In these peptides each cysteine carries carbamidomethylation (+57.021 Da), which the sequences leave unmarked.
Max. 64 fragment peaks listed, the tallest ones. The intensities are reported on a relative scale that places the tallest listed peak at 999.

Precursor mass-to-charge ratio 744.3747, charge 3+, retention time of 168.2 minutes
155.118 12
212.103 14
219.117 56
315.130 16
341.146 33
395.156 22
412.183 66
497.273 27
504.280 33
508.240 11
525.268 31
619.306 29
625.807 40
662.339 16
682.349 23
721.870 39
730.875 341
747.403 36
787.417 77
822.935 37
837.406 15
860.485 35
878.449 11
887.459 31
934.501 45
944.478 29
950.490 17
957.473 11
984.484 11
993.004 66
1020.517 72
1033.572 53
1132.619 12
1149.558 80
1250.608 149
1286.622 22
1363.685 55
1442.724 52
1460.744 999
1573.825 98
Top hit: M(ox)VPNEALPLTECLKDTVER
Confidence: very high, 99%
Alternatives: none found
Modifications: oxidation on M1
Elemental formula: C94H159N25O33S2
Calculated mass: 2230.0974 Da
Share of listed intensity explained: 91%
Bond coverage: 14 of 18
Precursor neutral mass: 2230.102 Da
Assigned peaks:
212.103 internal PN
219.117 a_2
315.130 internal NEA
341.146 internal PNE
412.183 internal PNEA
504.280 y_4
525.268 internal PNEAL
619.306 y_5
625.807 y_10^2
662.339 y_17^3
682.349 y_11^2
721.870 y_12-H2O^2
730.875 y_12^2
747.403 y_6
787.417 y_13^2
822.935 y_14^2
860.485 y_7
878.449 y_15-H2O^2
887.459 y_15^2
944.478 y_16^2
984.484 y_17-NH3^2
993.004 y_17^2
1020.517 y_8
1149.558 y_9
1250.608 y_10
1363.685 y_11
1442.724 y_12-H2O
1460.744 y_12
1573.825 y_13

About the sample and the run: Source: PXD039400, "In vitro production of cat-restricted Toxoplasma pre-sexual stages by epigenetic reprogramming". The study covers Homo sapiens and Toxoplasma gondii RH. Experimental condition: strain: RH AP2XII-1 mAID / AP2XI-2 mAID; material: infected human foreskin fibroblast cells; genotype: AP2XII-1 and AP2XI-2 conditional double knockdown (auxin-inducible degron); treatment: indole-3-acetic acid (AP2 depletion); time: 48 h; medium: DMEM with 10% fetal bovine serum. Proteolysis: trypsin. MS instrument: Q Exactive HF.